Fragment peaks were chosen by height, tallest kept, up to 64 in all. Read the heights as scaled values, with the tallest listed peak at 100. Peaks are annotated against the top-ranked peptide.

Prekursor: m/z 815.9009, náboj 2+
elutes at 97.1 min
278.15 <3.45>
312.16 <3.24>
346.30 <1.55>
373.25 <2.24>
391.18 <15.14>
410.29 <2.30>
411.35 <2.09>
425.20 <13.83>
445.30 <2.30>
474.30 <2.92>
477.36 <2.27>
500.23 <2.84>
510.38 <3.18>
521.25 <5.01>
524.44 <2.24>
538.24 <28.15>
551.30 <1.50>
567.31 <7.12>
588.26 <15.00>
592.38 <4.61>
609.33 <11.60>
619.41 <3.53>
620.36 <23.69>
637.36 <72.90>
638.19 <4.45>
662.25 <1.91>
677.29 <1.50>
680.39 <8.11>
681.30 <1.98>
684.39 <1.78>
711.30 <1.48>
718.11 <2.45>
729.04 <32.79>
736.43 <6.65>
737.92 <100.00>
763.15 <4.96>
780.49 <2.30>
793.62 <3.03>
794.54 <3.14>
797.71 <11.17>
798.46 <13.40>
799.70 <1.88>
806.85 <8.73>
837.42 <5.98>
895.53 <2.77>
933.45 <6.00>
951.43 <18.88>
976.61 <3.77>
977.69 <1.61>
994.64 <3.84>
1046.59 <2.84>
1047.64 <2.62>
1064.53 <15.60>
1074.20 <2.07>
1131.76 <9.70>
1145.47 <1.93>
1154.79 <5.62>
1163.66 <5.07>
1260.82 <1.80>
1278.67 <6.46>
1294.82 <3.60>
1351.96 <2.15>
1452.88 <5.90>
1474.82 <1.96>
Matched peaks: y13^2 (737.92), y5 (637.36), y13-H2O^2 (729.04), y5-NH3 (620.36), y8 (951.43), y9 (1064.53), b11 (1131.76), precursor-H2O^2 (806.85), b7 (680.39), b6 (567.31), y6 (736.43), y11 (1278.67), y8-H2O (933.45), y7 (837.42), b14 (1452.88), y10 (1163.66), y5 M+1 (638.19), b10 (994.64), b10-H2O (976.61), b12 (1294.82), y5-H2O (619.41), b8 (794.54), y4 (500.23), y9-H2O (1046.59), b9 (895.53), y7-H2O^2 (410.29), b7 M+1 (681.30), y13 (1474.82)
Match: GVPVDVINTVHYGTC(cam)
How sure: 0.99
Chemical formula: C71H111N19O23S
Monoisotopic mass: 1629.7821 Da
Precursor error: +3.2 ppm
Intensity explained: 67%
Cleavages seen: 11 of 14
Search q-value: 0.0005
Source protein: Lichenan-specific phosphotransferase enzyme IIB component (licB, P46318)
Measured neutral mass: 1629.787 Da
Cleavage: one end was not made by the enzyme
Order not shown by the fragments: G1-V2, P3-V4, G13-T14

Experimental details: Organism(s): Bacillus subtilis subsp. subtilis str. 168. Cleaved with trypsin. How were the ions fragmented? By CID. Fragments were measured at unit resolution, so match them within 0.5 m/z.